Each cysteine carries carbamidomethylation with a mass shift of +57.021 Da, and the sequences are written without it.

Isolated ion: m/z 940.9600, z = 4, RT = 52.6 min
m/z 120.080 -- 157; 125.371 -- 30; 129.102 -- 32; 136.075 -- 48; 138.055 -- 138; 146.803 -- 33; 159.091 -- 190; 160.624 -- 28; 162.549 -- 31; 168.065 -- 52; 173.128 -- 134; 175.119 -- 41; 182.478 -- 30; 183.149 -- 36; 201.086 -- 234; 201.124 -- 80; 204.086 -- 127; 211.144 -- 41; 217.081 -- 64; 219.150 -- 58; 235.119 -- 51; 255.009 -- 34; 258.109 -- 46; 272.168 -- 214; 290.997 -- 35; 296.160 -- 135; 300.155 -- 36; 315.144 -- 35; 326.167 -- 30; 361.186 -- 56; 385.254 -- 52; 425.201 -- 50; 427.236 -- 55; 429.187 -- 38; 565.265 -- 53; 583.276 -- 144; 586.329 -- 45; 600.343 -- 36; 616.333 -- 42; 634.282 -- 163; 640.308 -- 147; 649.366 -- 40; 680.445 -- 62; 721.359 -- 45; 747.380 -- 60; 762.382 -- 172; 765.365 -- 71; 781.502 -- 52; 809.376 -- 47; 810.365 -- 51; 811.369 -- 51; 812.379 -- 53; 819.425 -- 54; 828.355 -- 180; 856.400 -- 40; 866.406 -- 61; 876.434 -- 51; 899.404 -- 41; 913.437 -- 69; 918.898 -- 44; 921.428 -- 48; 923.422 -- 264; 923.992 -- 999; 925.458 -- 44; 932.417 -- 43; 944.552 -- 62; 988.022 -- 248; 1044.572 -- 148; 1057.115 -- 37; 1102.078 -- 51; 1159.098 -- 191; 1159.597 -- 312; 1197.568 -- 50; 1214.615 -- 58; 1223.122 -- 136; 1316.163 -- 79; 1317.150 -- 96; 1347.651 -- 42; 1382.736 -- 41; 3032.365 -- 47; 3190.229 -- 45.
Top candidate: (-17.03)-QIAEGTSISEMWQNDLQPLLIERYPGSPGSYAAR (confidence 0.90)
Theoretical neutral mass: 3759.8203 Da
Error: -2.5 ppm
Explained intensity: 54%
Precursor neutral mass: 3759.811 Da
Ion assignments: 136.075 is imm(Y) | 159.091 is imm(W) | 173.128 is SI-CO internal | 175.119 is y1+ | 183.149 is PL-CO internal | 201.086 is AE internal | 201.124 is SI internal | 211.144 is PL internal | 217.081 is SE internal | 258.109 is AEG internal | 296.160 is b3+ | 315.144 is WQ internal | 361.186 is y7++ | 425.201 is b4+ | 429.187 is WQN internal | 565.265 is b6-H2O+ | 583.276 is b6+ | 616.333 is y17+++ | 721.359 is y7+ | 762.382 is y14++ | 765.365 is b8-H2O+ | 923.992 is y17++ | 988.022 is y18++ | 1044.572 is y19++ | 1102.078 is y20++ | 1159.098 is y21++ | 1159.597 is y21++ isotope | 1214.615 is y22-NH3++ | 1223.122 is y22++ | 1316.163 is y23++

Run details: Sample source (organism): Homo sapiens. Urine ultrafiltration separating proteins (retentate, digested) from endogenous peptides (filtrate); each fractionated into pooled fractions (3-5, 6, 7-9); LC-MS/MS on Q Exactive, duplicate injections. Sample details: material: urine; clinical group: healthy; extract: protein fraction (ultrafiltration retentate, digested); fraction: fraction 3-5; method: LC-MS/MS, Q Exactive. Fragmented using HCD.